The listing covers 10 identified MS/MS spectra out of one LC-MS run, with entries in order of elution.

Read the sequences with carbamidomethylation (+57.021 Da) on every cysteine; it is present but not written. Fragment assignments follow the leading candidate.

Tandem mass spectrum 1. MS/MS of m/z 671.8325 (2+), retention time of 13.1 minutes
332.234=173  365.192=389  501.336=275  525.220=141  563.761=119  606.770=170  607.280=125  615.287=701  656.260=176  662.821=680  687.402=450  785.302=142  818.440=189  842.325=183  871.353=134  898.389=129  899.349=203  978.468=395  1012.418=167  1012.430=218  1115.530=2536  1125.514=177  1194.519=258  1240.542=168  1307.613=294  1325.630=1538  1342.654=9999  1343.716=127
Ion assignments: y5 at 501.336 | y7 +GE at 687.402 | y8 +M at 818.440 | y9 +C at 978.468 | y10 +H at 1115.530 | y11^2 +N at 615.287 | b3 +LNH at 365.192 | b4 +C at 525.220 | b5 +M at 656.260 | b7 +GE at 842.325 | b8 +G at 899.349 | b9 +L at 1012.430 | b10 +L at 1125.514 | y11-NH3^2 at 606.770 | a8 at 871.353 | prec-H2O^2 at 662.821 | prec at 1342.654
Suggested sequence: LNHCMGEGLLAK [secure, 99%]
Chemical formula: C56H95N17O17S2
Calculated mass: 1341.6533 Da
Source protein: Tryptophan synthase beta chain (trpB, B2UM74)
Order not shown by the fragments: G6-E7, A11-K12

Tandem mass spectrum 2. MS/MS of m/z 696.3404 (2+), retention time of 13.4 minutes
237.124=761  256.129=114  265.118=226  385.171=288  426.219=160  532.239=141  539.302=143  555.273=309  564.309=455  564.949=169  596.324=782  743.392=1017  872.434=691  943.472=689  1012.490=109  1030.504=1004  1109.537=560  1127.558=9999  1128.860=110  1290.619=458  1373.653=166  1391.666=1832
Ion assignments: y3 +NHR at 426.219 | y4 +L at 539.302 | y5 +G at 596.324 | y6 +F at 743.392 | y7 +E at 872.434 | y8 +A at 943.472 | y9 +S at 1030.504 | y10 +P at 1127.558 | y11 +Y at 1290.619 | b2 +TY at 265.118 | y9-H2O at 1012.490 | y10-H2O at 1109.537 | y10-H2O^2 at 555.273 | a2 at 237.124 | prec at 1391.666 | int PSA at 256.129 | int PSAE at 385.171 | int PSAEF at 532.239
Suggested sequence: TYPSAEFGLNHR [secure, 99%]
Chemical formula: C62H90N18O19
Calculated mass: 1390.6630 Da
Source protein: Uncharacterized protein (Amuc_1412, B2UKW2)
Order not shown by the fragments: N10-R12

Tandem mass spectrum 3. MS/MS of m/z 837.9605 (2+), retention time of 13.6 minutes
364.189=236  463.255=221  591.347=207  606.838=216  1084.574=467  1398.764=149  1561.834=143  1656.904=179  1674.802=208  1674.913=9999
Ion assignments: y11 at 1084.574 | y12^2 +K at 606.838 | y14 +SV at 1398.764 | y15 +Y at 1561.834 | b3 +IYS at 364.189 | b4 +V at 463.255 | b5 +K at 591.347 | prec at 1674.913
Suggested sequence: IYSVKPAGDTLAVANR [probable, 90%]
Chemical formula: C74H123N21O23
Calculated mass: 1673.9101 Da
Source protein: Alpha-N-acetylglucosaminidase (Amuc_1220, B2URG0)
Order not shown by the fragments: P6-R16

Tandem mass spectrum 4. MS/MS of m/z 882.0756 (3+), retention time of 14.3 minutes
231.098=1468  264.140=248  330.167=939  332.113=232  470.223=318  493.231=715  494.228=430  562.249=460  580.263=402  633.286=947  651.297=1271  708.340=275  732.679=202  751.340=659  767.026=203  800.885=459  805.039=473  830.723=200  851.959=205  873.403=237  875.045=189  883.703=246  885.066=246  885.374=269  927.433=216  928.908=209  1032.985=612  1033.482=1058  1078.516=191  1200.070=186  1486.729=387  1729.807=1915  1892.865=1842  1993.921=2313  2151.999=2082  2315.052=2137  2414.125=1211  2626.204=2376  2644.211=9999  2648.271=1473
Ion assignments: y14 at 1486.729 | y15^2 +N at 800.885 | y16 +E at 1729.807 | y17 +Y at 1892.865 | y18 +T at 1993.921 | y19^2 +A at 1032.985 | y20 +S at 2151.999 | y21 +Y at 2315.052 | y22 +V at 2414.125 | b2 +TE at 231.098 | b3 +V at 330.167 | b4 +Y at 493.231 | b5 +S at 580.263 | b6 +A at 651.297 | b5-H2O at 562.249 | b6-H2O at 633.286 | prec at 2644.211 | y19^2 iso1 at 1033.482
Suggested sequence: TEVYSATYENNNIVAEHYSGPGTK [probable, 90%]
Chemical formula: C115H170N30O42
Calculated mass: 2643.2089 Da
Source protein: Binding-protein-dependent transport systems inner membrane component (Amuc_1854, B2UN57)
Order not shown by the fragments: T1-E2, N11-K24

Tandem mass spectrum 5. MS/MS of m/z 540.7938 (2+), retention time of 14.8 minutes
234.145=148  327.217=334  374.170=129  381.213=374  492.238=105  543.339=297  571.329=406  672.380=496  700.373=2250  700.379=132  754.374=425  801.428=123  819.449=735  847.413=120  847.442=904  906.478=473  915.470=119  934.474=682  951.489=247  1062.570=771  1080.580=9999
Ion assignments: y2 +SK at 234.145 | y3 +F at 381.213 | y6 +PFE at 754.374 | b3 +GIR at 327.217 | b5 +PF at 571.329 | b6 +E at 700.379 | b7 +F at 847.442 | b8 +S at 934.474 | y4-H2O at 492.238 | a5 at 543.339 | a6 at 672.380 | a7 at 819.449 | a8 at 906.478 | prec at 1080.580
Suggested sequence: GIRPFEFSK [secure, 99%]
Chemical formula: C51H77N13O13
Calculated mass: 1079.5764 Da
Source protein: 2-alkenal reductase (Amuc_0669, B2UPX1)
Order not shown by the fragments: G1-R3, P4-F5

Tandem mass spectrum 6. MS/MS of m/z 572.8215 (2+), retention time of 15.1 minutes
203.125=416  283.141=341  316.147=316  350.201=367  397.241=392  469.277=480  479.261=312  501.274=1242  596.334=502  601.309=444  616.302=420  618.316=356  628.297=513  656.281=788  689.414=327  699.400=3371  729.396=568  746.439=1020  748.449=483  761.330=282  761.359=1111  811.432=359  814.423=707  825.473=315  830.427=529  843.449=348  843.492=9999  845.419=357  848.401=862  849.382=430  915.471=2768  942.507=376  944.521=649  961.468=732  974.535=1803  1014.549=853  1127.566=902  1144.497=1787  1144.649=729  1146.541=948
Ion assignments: y6 at 689.414 | y7 +G at 746.439 | y8 +P at 843.492 | y9 +M at 974.535 | y8-H2O at 825.473 | y9-NH3^2 at 479.261 | int PGQ at 283.141
Suggested sequence: GLMPGQTIVTK [probable, 90%]
Chemical formula: C50H89N13O15S
Calculated mass: 1143.6322 Da
Source protein: Membrane-fusion protein-like protein (Amuc_1060, B2UR01)
Order not shown by the fragments: G1-L2, Q6-K11

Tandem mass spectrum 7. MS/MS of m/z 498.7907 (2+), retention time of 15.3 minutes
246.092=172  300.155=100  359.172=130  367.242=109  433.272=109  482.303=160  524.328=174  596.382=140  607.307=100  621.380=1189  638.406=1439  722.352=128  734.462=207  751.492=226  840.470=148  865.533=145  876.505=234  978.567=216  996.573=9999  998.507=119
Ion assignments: y5 at 638.406 | y6 +L at 751.492 | y7 +N at 865.533 | y7^2 at 433.272 | b2 +MN at 246.092 | b3 +L at 359.172 | y4-NH3 at 524.328 | y5-NH3 at 621.380 | y6-NH3 at 734.462 | prec at 996.573 | int PIR at 367.242
Suggested sequence: MNLPIRPR [probable, 90%]
Chemical formula: C43H77N15O10S
Calculated mass: 995.5699 Da
Source protein: Delta-aminolevulinic acid dehydratase (Amuc_1730, B2UMJ2)
Order not shown by the fragments: P4-R8

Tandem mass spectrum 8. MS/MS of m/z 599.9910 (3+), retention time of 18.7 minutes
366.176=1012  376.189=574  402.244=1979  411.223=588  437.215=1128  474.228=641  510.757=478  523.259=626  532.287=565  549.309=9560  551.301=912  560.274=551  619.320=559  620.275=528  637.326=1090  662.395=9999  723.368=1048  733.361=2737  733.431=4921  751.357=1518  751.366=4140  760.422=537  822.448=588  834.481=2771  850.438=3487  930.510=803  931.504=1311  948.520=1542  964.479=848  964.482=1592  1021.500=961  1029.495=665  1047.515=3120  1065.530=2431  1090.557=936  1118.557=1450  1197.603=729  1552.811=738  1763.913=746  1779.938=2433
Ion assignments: y3 +LNR at 402.244 | y4 +F at 549.309 | y5 +L at 662.395 | y6 +A at 733.431 | y7 +T at 834.481 | y8 +N at 948.520 | b3 +LDH at 366.176 | b4 +A at 437.215 | b6 +LS at 637.326 | b7 +N at 751.366 | b7^2 at 376.189 | b8 +V at 850.438 | b9 +N at 964.482 | b10 +T at 1065.530 | y8-H2O at 930.510 | y8-NH3 at 931.504 | y14-NH3 at 1552.811 | b5-H2O at 532.287 | b6-H2O at 619.320 | b7-H2O at 733.361 | b9-NH3^2 at 474.228 | b10-H2O at 1047.515 | b11-H2O at 1118.557 | b11-NH3^2 at 560.274 | a8 at 822.448
Suggested sequence: LDHALSNVNTALFLNR [secure, 99%]
Chemical formula: C79H128N24O24
Calculated mass: 1796.9533 Da
Source protein: Corrinoid adenosyltransferase (Amuc_0913, B2UQL0)
Order not shown by the fragments: L1-H3, L5-S6, L14-R16

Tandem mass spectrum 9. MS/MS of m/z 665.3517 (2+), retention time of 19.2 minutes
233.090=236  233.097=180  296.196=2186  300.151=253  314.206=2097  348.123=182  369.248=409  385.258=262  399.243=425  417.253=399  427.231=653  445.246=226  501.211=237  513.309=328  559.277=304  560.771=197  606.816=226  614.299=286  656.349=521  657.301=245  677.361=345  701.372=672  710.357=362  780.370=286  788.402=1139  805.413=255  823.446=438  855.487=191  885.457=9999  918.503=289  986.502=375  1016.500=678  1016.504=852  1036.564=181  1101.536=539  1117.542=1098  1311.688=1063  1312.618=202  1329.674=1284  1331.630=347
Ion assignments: y3 +LPR at 385.258 | y4 +Q at 513.309 | y6 +GM at 701.372 | y7 +S at 788.402 | y8 +P at 885.457 | y9 +M at 1016.500 | y10 +T at 1117.542 | y10^2 at 559.277 | b3 +VLT at 314.206 | b4 +M at 445.246 | y11-H2O^2 at 606.816 | b3-H2O at 296.196 | b4-H2O at 427.231 | a4 at 417.253 | prec-H2O^2 at 656.349 | int PSGMQ at 501.211
Suggested sequence: VLTMPSGMQLPR [secure, 99%]
Chemical formula: C57H100N16O16S2
Calculated mass: 1328.6945 Da
Source protein: Hydrogenase expression/formation protein HypE (Amuc_1402, B2UKV3)
Order not shown by the fragments: V1-L2, G7-M8, L10-R12

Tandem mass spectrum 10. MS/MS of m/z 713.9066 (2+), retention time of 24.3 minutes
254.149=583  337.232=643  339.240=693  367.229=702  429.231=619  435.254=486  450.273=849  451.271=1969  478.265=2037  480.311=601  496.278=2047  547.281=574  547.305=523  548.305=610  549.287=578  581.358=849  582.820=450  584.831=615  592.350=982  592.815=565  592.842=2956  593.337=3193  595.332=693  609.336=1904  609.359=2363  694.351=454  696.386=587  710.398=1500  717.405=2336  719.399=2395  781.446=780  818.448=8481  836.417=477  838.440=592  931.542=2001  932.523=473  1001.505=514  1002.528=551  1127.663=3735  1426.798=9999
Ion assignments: y5 at 547.305 | y7 +GL at 717.405 | y8 +T at 818.448 | y9 +I at 931.542 | y11 +PV at 1127.663 | y12^2 +G at 592.842 | b5 at 496.278 | b6 +I at 609.359 | b7 +T at 710.398 | b5-H2O at 478.265 | prec at 1426.798 | int GPV at 254.149
Suggested sequence: ELGPVITGLMLAGR [probable, 90%]
Chemical formula: C63H111N17O18S
Calculated mass: 1425.8014 Da
Source protein: ABC transporter permease (Amuc_0159, B2ULV9)
Order not shown by the fragments: E1-L2, P4-V5, G8-L9, M10-R14

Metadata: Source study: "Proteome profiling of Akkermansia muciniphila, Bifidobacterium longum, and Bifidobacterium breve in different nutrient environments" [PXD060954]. Sample from Akkermansia muciniphila ATCC BAA-835. Sample conditions: strain: ATCC BAA-835; treatment: monoculture; medium: BHI base medium; material: cell pellet; time: 24 h. Enzyme: trypsin. Spectra from timsTOF Pro.